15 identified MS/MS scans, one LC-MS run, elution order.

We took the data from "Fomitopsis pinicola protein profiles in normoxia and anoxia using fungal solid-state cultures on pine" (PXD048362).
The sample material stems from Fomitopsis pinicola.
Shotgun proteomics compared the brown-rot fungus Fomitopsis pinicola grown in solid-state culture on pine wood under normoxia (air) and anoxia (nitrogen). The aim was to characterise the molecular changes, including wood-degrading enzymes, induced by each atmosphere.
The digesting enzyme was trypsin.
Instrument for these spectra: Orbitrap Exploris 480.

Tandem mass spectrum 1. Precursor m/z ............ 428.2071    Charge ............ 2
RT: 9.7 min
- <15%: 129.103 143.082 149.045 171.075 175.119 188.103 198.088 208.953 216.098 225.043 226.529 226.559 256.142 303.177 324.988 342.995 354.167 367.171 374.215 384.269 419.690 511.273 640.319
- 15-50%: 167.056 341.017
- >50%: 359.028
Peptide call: NTEHAQR, 0.90
Modified residues: none; Mass error: +0.2 ppm; Cleavages seen: 5 of 6; Order not fixed by the main ion series: N1-T2
Fragment ions: y1 +R (175.119) | y2 +Q (303.177) | y3 +A (374.215) | y4 +H (511.273) | y4²⁺ (256.142) | y5 +E (640.319) | b2 +NT (216.098) | b2-H2O (198.088) | a2 (188.103) | prec-NH3²⁺ (419.690)

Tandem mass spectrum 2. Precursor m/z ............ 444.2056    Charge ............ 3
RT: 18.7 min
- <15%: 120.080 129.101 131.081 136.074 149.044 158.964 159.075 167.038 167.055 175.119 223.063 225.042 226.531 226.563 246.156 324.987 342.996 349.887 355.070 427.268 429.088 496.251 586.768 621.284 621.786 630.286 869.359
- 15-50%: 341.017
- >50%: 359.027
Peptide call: ASFREEDSYAR, 0.90
Modified residues: none; Mass error: +0.0 ppm; Cleavages seen: 6 of 10; Order not fixed by the main ion series: F3-R4, E5-D7, S8-Y9
Fragment ions: y1 +R (175.119) | y2 +A (246.156) | y4 +SY (496.251) | y7 +EED (869.359) | y9²⁺ +FR (586.768) | y10²⁺ +S (630.286) | b2 +AS (159.075) | y10-H2O²⁺ (621.284) | a2 (131.081) | F immonium (120.080) | Y immonium (136.074) | y10-H2O²⁺ iso1 (621.786)

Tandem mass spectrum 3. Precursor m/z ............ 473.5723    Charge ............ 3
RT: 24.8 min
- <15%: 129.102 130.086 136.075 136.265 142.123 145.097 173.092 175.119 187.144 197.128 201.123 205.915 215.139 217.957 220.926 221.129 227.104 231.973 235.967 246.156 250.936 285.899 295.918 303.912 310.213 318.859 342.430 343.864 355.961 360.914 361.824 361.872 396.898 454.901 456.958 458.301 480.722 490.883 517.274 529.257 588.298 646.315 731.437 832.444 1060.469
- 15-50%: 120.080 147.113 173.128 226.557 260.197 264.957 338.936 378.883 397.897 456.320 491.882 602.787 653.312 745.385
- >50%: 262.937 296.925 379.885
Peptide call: ITFPREENGEAR, 0.90
Modified residues: none; Mass error: +0.1 ppm; Cleavages seen: 5 of 11; Protein: K Homology domain-containing protein (FOMPIDRAFT_1024915, S8FH79); Protein positions: 761-772; Order not fixed by the main ion series: P4-E10
Fragment ions: y1 +R (175.119) | y2 +A (246.156) | y9²⁺ (529.257) | y10²⁺ +F (602.787) | y11²⁺ +T (653.312) | b2 +IT (215.139) | b2-H2O (197.128) | a2 (187.144) | F immonium (120.080)

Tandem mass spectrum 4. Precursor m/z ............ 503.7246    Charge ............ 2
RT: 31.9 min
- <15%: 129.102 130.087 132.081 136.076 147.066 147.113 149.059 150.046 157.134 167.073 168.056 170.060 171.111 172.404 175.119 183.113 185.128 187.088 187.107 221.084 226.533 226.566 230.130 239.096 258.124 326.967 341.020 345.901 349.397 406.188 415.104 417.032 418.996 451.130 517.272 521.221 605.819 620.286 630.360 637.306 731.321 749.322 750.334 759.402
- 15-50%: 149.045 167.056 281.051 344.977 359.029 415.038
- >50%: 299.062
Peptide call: AWEVDAC[+57.0215]R, 0.90
Modified residues: carbamidomethylation on C7; Mass error: +0.8 ppm; Cleavages seen: 5 of 7; Order not fixed by the main ion series: A1-W2, A6-C7
Fragment ions: y1 +R (175.119) | y3 +AC[+57.0215] (406.188) | y4 +D (521.221) | y5 +V (620.286) | y6 +E (749.322) | b2 +AW (258.124) | y6-H2O (731.321) | a2 (230.130)

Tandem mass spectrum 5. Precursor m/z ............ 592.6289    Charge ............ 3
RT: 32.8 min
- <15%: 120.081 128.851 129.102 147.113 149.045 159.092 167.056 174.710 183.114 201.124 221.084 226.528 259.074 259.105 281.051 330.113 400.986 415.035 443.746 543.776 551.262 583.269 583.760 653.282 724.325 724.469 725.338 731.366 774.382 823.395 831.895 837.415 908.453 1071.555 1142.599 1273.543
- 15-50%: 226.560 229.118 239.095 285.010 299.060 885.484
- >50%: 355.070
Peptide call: LDSGNFAWGSEHVTKK, 0.90
Modified residues: none; Mass error: +0.6 ppm; Cleavages seen: 6 of 15; Protein: 40S ribosomal protein S8 (FOMPIDRAFT_1022771, S8ECE6); Protein positions: 60-75; Order not fixed by the main ion series: S3-F6, G9-K15
Fragment ions: y1 +K (147.113) | y8 (885.484) | y9 +W (1071.555) | y10 +A (1142.599) | y14²⁺ (774.382) | y15²⁺ +D (831.895) | b2 +LD (229.118) | y1-H2O (129.102) | a2 (201.124) | int. SGN (259.105) | F immonium (120.081) | W immonium (159.092)

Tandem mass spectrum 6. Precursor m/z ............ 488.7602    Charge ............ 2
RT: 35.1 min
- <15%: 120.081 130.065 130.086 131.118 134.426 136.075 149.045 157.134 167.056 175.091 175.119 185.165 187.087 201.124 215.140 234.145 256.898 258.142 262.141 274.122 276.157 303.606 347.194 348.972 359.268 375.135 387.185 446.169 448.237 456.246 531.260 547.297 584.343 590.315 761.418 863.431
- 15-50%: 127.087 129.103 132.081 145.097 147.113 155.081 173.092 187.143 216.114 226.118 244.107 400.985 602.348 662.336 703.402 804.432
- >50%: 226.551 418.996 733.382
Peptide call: LC[+57.0215]LSVGAEK, 0.90
Modified residues: carbamidomethylation on C2; Mass error: -0.1 ppm; Cleavages seen: 6 of 8; Order not fixed by the main ion series: S4-G6
Fragment ions: y1 +K (147.113) | y2 +E (276.157) | y3 +A (347.194) | y6 +SVG (590.315) | y7 +L (703.402) | y8 +C[+57.0215] (863.431) | b2 +LC[+57.0215] (274.122) | y1-H2O (129.103) | y1-NH3 (130.086) | y2-H2O (258.142) | y4-NH3 (387.185)

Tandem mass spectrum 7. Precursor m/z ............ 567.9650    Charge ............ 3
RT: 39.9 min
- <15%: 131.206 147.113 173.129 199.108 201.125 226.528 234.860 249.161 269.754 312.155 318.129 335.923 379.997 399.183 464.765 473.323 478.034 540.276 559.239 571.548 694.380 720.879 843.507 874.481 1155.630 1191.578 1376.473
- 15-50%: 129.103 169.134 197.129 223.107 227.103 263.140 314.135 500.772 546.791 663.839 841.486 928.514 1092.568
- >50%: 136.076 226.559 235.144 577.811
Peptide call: VYLGDPESPEAAGLRK, 0.90
Modified residues: none; Mass error: -0.1 ppm; Cleavages seen: 7 of 15; Protein: Nuclear pore protein (FOMPIDRAFT_1051823, S8E3S0); Protein positions: 265-280; Order not fixed by the main ion series: V1-Y2, G4-D5, P6-E7, P9-A12, G13-R15
Fragment ions: y1 +K (147.113) | y4 +GLR (473.323) | y8 (841.486) | y9 +S (928.514) | y9²⁺ (464.765) | y11²⁺ +PE (577.811) | y13²⁺ +GD (663.839) | b2 +VY (263.140) | y1-H2O (129.103) | a2 (235.144) | int. PE-CO (199.108) | int. PE (227.103) | int. PES (314.135) | Y immonium (136.076)

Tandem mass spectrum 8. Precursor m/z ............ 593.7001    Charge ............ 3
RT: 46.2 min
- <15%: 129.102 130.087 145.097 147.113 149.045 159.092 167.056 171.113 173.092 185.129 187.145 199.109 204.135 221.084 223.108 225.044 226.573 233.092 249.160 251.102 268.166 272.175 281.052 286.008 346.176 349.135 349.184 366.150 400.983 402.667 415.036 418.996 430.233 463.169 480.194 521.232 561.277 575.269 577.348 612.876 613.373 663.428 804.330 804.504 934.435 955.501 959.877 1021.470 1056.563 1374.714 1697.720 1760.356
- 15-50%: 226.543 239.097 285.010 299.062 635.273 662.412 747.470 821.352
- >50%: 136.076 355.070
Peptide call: ATIGIVAGGGRIDKPLLK, 0.90
Modified residues: none; Mass error: +0.4 ppm; Cleavages seen: 6 of 17; Order not fixed by the main ion series: A1-T2, G4-I5, A7-P15
Fragment ions: y1 +K (147.113) | y3²⁺ +LL (187.145) | y12²⁺ (612.876) | y13²⁺ +V (662.412) | y15²⁺ +GI (747.470) | b2 +AT (173.092) | y1-H2O (129.102) | y1-NH3 (130.087) | b3-H2O (268.166) | a2 (145.097) | y12²⁺ iso1 (613.373)
Probable co-eluting peptide: YSLWNGDSSR/2 at m/z 592.77, with b2 (251.102) | y3 (349.184) | y5 (521.232) | y6 (635.273) | y7 (821.352) | y8 (934.435) | y9 (1021.470)

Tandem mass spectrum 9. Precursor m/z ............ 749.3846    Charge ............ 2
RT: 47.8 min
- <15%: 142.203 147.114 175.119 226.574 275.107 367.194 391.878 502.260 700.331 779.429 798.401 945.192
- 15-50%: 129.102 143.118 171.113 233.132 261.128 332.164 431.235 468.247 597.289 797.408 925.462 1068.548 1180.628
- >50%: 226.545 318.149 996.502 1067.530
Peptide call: AVM[+15.9949]LAAQSIETGYK, 0.99
Modified residues: oxidation on M3; Mass error: +0.1 ppm; Cleavages seen: 10 of 13; Protein: acetyl-CoA C-acetyltransferase (FOMPIDRAFT_1025840, S8DPX5); Protein positions: 122-135; Order not fixed by the main ion series: A1-V2, S8-I9, G12-Y13
Fragment ions: y1 +K (147.114) | y3 +GY (367.194) | y4 +T (468.247) | y5 +E (597.289) | y7 +SI (797.408) | y8 +Q (925.462) | y9 +A (996.502) | y10 +A (1067.530) | y11 +L (1180.628) | b2 +AV (171.113) | b3 +M[+15.9949] (318.149) | b4 +L (431.235) | y1-H2O (129.102) | a2 (143.118) | int. M[+15.9949]L-CO (233.132) | int. M[+15.9949]L (261.128) | int. M[+15.9949]LA (332.164)

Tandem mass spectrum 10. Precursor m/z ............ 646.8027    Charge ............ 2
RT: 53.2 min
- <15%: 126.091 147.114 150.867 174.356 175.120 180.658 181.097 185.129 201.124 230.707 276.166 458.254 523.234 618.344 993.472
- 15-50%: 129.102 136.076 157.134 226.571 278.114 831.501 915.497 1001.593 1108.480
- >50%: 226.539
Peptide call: LADDEMIAQMR, 0.90
Modified residues: none; Mass error: +0.6 ppm; Cleavages seen: 3 of 10; Order not fixed by the main ion series: L1-A2, D3-M6, I7-M10
Fragment ions: y1 +R (175.120) | y5 (618.344) | y9 (1108.480) | b2 +LA (185.129) | a2 (157.134)

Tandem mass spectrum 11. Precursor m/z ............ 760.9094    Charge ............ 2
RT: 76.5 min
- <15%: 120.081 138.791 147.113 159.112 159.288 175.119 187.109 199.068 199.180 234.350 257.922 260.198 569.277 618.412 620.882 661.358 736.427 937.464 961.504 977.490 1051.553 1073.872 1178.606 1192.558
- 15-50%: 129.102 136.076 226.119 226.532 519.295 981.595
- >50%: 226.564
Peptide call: GVSVQLFEAAPQFK, 0.90
Modified residues: none; Mass error: +0.5 ppm; Cleavages seen: 5 of 13; Protein: FAD/NAD-binding domain-containing protein (FOMPIDRAFT_151478, S8FJK7); Protein positions: 33-46; Order not fixed by the main ion series: G1-V4, Q5-L6, F7-E8, P11-F13
Fragment ions: y1 +K (147.113) | y4 +PQF (519.295) | y6 +AA (661.358) | y8 +FE (937.464) | y10 +QL (1178.606) | b3-H2O (226.119) | a2 (129.102) | F immonium (120.081)

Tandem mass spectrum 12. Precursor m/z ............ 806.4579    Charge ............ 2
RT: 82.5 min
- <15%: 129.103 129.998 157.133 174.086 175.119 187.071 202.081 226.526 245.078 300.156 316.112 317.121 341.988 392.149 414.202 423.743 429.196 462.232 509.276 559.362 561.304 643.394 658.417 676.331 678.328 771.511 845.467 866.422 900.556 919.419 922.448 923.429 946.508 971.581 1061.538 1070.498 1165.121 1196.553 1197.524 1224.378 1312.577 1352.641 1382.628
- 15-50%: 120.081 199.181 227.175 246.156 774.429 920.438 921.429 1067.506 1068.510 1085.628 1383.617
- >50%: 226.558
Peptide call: LADNLNAEIVLGTIR, 0.90
Modified residues: none; Mass error: +1.3 ppm; Cleavages seen: 9 of 14; Order not fixed by the main ion series: L1-D3, L11-I14
Fragment ions: y1 +R (175.119) | y5 (559.362) | y6 +V (658.417) | y7 +I (771.511) | y8 +E (900.556) | y9 +A (971.581) | y10 +N (1085.628) | b3 +LAD (300.156) | b4 +N (414.202) | b5-H2O (509.276) | a2 (157.133)
Probable co-eluting peptide: NSPFAGDHVAAGSFDTAMQLLNR/3 at m/z 807.05, with b2 (202.081) | y5 (643.394) | y6 (774.429) | y7 (845.467) | y9 (1061.538)

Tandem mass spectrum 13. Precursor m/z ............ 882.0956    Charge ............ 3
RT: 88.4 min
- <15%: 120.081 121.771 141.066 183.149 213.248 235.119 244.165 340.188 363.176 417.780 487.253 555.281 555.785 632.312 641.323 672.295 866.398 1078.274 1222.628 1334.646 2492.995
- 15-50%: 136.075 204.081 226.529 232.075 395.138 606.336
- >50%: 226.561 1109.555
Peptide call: C[+57.0215]AYPIEFIDNAQIPC[+57.0215]FVPHQPK, 0.90
Modified residues: carbamidomethylation on C1 and carbamidomethylation on C15; Mass error: +1.3 ppm; Cleavages seen: 6 of 21; Protein: Phosphoenolpyruvate carboxykinase (ATP) (FOMPIDRAFT_1117902, S8EDA9); Protein positions: 352-373; Order not fixed by the main ion series: C1-A2, P4-Q12, P14-V17, P18-Q20, P21-K22
Fragment ions: y2 +PK (244.165) | y5 +PHQ (606.336) | y9 (1109.555) | y9²⁺ (555.281) | y10 +I (1222.628) | b2 +C[+57.0215]A (232.075) | b3 +Y (395.138) | a2 (204.081) | int. PH (235.119) | int. PIE (340.188) | int. PHQ (363.176) | int. PIEF (487.253) | F immonium (120.081) | Y immonium (136.075) | y9²⁺ iso1 (555.785)

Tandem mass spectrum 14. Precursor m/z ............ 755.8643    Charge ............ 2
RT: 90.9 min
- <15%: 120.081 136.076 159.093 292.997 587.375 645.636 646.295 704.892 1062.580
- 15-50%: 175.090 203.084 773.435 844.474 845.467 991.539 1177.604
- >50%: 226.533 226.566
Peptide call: AMMDAFAPFSIGPR, 0.90
Modified residues: none; Mass error: +2.1 ppm; Cleavages seen: 6 of 13; Protein: Cytochrome P450 (FOMPIDRAFT_1054988, S8EY90); Protein positions: 486-499; Order not fixed by the main ion series: A1-M2, P8-R14
Fragment ions: y7 (773.435) | y8 +A (844.474) | y9 +F (991.539) | y10 +A (1062.580) | y11 +D (1177.604) | b2 +AM (203.084) | a2 (175.090) | F immonium (120.081)

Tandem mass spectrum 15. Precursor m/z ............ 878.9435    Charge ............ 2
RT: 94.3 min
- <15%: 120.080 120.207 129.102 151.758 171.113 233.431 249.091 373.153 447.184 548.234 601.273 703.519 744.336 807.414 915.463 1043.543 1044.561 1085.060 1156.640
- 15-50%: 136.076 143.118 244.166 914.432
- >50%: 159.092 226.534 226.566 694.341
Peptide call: DLWEGIQEASGIDVPK, 0.90
Modified residues: none; Mass error: +2.6 ppm; Cleavages seen: 4 of 15; Protein: Aminopeptidase (FOMPIDRAFT_1169421, S8DMV1); Protein positions: 457-472; Order not fixed by the main ion series: D1-G5, E8-V14, P15-K16
Fragment ions: y2 +PK (244.166) | y9 (915.463) | y10 +Q (1043.543) | y11 +I (1156.640) | b5 (601.273) | y1-H2O (129.102) | int. WEG (373.153) | W immonium (159.092)